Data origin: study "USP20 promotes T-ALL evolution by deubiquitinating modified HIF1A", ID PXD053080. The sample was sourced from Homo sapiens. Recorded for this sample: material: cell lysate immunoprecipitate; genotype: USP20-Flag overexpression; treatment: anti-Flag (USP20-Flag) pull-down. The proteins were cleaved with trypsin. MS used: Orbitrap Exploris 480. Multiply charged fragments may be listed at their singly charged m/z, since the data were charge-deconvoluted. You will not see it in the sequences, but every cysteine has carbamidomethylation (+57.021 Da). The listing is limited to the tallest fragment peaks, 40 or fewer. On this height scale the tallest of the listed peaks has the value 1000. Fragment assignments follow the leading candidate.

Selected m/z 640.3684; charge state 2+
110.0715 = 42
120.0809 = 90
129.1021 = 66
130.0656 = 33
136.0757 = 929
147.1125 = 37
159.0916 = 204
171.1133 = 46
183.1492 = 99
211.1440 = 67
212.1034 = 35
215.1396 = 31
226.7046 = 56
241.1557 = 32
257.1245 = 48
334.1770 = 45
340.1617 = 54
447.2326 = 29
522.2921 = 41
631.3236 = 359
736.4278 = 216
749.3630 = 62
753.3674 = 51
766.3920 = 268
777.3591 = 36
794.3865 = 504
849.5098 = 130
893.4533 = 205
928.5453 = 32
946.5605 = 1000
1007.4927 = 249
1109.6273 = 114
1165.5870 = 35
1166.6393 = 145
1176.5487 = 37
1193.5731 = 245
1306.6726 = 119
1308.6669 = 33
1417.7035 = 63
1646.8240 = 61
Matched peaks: 147.1125 y1 +K | 522.2921 y4 +FVE | 736.4278 y6 +TL | 849.5098 y7 +I | 946.5605 y8 +P | 1109.6273 y9 +Y | 1166.6393 y10 +G | 171.1133 b2 +IG | 334.1770 b3 +Y | 129.1021 y1-H2O | 928.5453 y8-H2O | 183.1492 int. PI-CO | 211.1440 int. PI | 215.1396 int. IT | 120.0809 Imm-F | 136.0757 Imm-Y
Top candidate: IGYPITLFVEK, probability 0.99
Mods: none
Calculated mass: 1278.7224 Da
Matched intensity: 52%
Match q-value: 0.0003
Cleavage: one end was not made by the enzyme
Stretches of unproven order: T6-L7, F8-E10